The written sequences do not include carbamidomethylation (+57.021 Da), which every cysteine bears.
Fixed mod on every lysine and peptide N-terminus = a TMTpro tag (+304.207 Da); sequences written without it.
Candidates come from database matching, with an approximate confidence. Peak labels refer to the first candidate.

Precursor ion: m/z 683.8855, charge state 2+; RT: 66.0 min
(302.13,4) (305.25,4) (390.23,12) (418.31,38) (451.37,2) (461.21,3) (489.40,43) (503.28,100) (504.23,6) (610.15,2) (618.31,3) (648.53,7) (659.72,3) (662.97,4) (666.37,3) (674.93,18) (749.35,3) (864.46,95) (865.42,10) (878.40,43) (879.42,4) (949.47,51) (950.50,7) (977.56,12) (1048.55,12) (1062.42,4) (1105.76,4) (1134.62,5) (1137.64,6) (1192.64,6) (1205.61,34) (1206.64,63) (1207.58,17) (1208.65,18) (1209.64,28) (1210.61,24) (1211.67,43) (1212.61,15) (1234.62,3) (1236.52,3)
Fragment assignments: 302.13 -> y3-NH3; 390.23 -> y4; 418.31 -> b1; 461.21 -> a2; 489.40 -> b2; 503.28 -> y5; 504.23 -> y5 13C; 618.31 -> y6; 674.93 -> prec-H2O²⁺; 749.35 -> b4; 864.46 -> b5; 865.42 -> b5 13C; 878.40 -> y8; 879.42 -> y8 13C; 949.47 -> y9; 950.50 -> y9 13C; 977.56 -> b6; 1048.55 -> b7; 1105.76 -> b8; 1192.64 -> b9
What it could be:
1) LAPYDIAGSR - 99%
Error: -0.9 ppm | Backbone bonds with an ion: 8 of 9 | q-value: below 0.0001 | From protein: Argininosuccinate lyase (argH, A0A291Q4E4) | Position in protein: 37-46

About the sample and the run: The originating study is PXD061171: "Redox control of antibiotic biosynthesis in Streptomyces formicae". The specimen is from Streptomyces formicae. Conditions of this sample: material: whole-cell biomass; medium: SFM agar; time: 5 days growth. Digested with trypsin. Measured on Orbitrap Eclipse (CID). Fragments were measured at unit resolution, so match them within 0.5 m/z.